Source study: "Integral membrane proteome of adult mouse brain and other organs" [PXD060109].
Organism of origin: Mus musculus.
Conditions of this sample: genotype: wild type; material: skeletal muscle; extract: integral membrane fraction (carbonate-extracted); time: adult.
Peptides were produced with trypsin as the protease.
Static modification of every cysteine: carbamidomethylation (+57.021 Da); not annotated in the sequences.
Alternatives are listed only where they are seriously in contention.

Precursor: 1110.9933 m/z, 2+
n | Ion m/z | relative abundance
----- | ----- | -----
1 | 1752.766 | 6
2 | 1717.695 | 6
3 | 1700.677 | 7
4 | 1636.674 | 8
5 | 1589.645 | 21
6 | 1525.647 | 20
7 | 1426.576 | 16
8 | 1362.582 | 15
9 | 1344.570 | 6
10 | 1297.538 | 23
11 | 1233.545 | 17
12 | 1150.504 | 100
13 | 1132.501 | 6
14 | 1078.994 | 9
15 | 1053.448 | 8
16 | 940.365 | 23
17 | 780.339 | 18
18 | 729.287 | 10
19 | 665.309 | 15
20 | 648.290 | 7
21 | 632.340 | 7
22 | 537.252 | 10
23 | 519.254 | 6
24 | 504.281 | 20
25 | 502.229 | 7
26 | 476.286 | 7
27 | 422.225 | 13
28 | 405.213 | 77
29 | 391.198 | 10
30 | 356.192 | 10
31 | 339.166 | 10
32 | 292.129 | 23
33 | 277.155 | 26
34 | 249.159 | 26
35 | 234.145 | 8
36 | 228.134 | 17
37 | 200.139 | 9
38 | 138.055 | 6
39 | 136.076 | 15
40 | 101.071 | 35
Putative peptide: LYQVQYEM[+15.9949]PLCDQDSTSK
Probability: 0.99
PTMs: oxidation on M8
Chemical formula: C94H145N23O35S2
Explained intensity: 93%
Backbone bonds with an ion: 14 of 17
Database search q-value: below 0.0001
From protein: Synaptophysin-like protein 2 (Sypl2, O89104)
Residues: 86-103
Measured neutral mass: 2219.972 Da
Peak labels: immonium Q 101.071; immonium Y 136.076; internal-QV-CO 200.139; internal-QV 228.134; y2 234.145; a2 249.159; b2 277.155; internal-YQ 292.129; internal-QVQ 356.192; internal-YQV 391.198; b3 405.213; y4 422.225; a4 476.286; b4 504.281; internal-YQVQ 519.254; y5 537.252; b5 632.340; y6 665.309; internal-PLCDQD 729.287; y7 780.339; y8 940.365; y9 1053.448; precursor-CH4SO^2 1078.994; y10-H2O 1132.501; y10 1150.504; y11-CH4SO 1233.545; y11 1297.538; y12-CH4SO 1362.582; y12 1426.576; y13-CH4SO 1525.647; y13 1589.645; y14-NH3 1700.677; y14 1717.695; y15-CH4SO 1752.766